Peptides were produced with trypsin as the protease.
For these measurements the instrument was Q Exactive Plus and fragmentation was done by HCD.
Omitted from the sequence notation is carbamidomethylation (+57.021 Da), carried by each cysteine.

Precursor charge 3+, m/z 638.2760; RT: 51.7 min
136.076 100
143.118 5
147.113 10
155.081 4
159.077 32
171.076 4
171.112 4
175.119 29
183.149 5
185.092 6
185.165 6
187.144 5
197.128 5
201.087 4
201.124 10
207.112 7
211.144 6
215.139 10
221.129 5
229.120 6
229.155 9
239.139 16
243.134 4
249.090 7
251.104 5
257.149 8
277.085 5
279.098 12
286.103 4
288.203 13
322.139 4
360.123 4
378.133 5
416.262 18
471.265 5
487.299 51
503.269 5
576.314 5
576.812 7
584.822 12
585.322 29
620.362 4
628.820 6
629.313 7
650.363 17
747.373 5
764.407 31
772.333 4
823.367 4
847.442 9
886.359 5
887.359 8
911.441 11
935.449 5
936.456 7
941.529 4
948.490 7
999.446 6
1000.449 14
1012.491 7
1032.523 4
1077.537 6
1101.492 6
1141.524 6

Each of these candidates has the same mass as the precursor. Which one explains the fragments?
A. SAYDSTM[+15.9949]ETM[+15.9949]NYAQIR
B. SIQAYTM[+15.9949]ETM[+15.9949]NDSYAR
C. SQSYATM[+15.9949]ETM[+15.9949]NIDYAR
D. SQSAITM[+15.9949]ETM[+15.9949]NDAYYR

Choice A, SAYDSTM[+15.9949]ETM[+15.9949]NYAQIR.

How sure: 0.99
Annotated peaks: y1 175.119; y2 288.203; y3 416.262; y4 487.299; y5 650.363; y6 764.407; y7 911.441; y8 1012.491; y9 1141.524; b2 159.077; b3 322.139; y6-NH3 747.373; y7-CH4SO 847.442; y8-CH4SO 948.490; y9-CH4SO 1077.537; internal TM[+15.9949] 249.090; internal YD-CO 251.104; internal M[+15.9949]E 277.085; internal YD 279.098; internal TM[+15.9949]E-H2O 360.123; internal TM[+15.9949]E 378.133; Y immonium 136.076